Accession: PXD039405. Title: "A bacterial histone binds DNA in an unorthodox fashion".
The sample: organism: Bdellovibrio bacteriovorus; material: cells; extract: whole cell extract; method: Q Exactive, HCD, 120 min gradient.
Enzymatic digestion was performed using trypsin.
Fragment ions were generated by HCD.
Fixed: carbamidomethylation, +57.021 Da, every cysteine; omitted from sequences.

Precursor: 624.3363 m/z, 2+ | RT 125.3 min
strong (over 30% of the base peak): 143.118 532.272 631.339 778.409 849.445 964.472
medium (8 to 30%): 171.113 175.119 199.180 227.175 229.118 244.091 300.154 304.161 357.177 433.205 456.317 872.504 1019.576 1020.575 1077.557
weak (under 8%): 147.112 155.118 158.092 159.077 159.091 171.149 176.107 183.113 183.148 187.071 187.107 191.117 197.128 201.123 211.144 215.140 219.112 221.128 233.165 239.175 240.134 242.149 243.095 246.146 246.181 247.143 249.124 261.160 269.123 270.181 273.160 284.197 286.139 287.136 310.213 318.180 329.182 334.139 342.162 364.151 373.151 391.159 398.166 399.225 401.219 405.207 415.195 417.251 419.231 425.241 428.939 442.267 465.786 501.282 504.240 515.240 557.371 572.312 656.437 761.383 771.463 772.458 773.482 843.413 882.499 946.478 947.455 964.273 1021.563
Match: GLIDAFVVEER - very strong, 99%
Mods: none | Calculated mass: 1246.6558 Da | Precursor mass error: +1.8 ppm | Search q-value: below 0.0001 | Measured neutral mass: 1246.658 Da | Residues whose order the peaks leave open: G1-L2
Explained peaks:
y8: 964.472
y6: 778.409
y7: 849.445
y5: 631.339
y4: 532.272
a2: 143.118
y2: 304.161
internal LI-CO: 199.180
y9: 1077.557
internal ID: 229.118
b2: 171.113
y1: 175.119
y3: 433.205
internal LI: 227.175
internal IDA: 300.154
internal DAF: 334.139
b3: 284.197
b4: 399.225
internal ID-CO: 201.123
y8-NH3: 947.455
internal AF: 219.112
y2-NH3: 287.136
internal AFV: 318.180
internal AF-CO: 191.117
y1-NH3: 158.092
internal FV: 247.143
internal DA: 187.071
internal AFVV: 417.251
y6-NH3: 761.383
internal DA-CO: 159.077
y3-H2O: 415.195